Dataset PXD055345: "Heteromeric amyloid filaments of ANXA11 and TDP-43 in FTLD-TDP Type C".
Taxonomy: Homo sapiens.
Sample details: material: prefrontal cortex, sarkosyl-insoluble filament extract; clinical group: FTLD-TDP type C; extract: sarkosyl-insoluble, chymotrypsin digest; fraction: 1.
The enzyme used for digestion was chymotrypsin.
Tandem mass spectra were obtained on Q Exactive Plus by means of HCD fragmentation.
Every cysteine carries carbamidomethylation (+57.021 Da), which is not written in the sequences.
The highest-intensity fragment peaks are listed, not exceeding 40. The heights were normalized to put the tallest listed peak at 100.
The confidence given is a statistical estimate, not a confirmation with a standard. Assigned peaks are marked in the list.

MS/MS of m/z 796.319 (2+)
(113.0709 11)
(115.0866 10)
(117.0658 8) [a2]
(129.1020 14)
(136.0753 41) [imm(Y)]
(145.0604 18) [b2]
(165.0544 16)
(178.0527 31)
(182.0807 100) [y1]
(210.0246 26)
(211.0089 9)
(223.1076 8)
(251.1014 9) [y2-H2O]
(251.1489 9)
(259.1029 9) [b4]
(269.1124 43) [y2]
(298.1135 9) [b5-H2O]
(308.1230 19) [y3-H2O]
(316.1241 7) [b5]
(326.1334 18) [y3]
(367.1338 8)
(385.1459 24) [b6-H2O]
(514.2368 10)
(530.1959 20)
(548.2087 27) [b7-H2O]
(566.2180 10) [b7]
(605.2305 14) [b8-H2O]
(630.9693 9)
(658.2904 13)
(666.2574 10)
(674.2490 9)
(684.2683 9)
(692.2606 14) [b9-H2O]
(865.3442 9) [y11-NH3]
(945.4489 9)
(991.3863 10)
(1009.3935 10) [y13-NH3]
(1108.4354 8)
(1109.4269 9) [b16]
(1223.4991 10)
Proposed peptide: GSGGGSYGSGGGGGGGR(cit)GSY
Estimated confidence: 0.40